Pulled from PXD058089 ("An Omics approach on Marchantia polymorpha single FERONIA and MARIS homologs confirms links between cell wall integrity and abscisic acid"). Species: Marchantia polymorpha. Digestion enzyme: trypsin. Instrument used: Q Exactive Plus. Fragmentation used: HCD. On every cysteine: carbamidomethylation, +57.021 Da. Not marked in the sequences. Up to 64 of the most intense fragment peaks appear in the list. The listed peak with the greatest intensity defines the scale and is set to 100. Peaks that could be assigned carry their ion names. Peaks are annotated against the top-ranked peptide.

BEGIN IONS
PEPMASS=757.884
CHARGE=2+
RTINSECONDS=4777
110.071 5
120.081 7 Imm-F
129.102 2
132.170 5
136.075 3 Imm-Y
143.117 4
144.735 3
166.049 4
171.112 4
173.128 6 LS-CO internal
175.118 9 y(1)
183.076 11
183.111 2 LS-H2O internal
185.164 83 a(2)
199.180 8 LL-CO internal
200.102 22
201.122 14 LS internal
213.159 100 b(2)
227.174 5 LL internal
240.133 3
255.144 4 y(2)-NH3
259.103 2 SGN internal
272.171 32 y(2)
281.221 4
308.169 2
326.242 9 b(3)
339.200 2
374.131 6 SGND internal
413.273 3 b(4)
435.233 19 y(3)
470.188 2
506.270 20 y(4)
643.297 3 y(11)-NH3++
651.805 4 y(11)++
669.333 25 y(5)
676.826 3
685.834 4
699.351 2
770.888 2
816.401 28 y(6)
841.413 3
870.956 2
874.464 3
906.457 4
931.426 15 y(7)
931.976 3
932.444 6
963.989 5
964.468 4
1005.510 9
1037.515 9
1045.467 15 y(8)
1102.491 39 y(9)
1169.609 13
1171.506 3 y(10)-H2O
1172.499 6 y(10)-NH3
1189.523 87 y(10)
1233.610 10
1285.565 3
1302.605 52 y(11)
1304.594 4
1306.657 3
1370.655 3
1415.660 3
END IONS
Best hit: VLLSGNDFYAYPR
Est. probability: 99%
Modifications: none | Chemical formula: C71H103N17O20 | Bond coverage: 11 of 12 | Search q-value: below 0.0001 | Precursor neutral mass: 1513.753 Da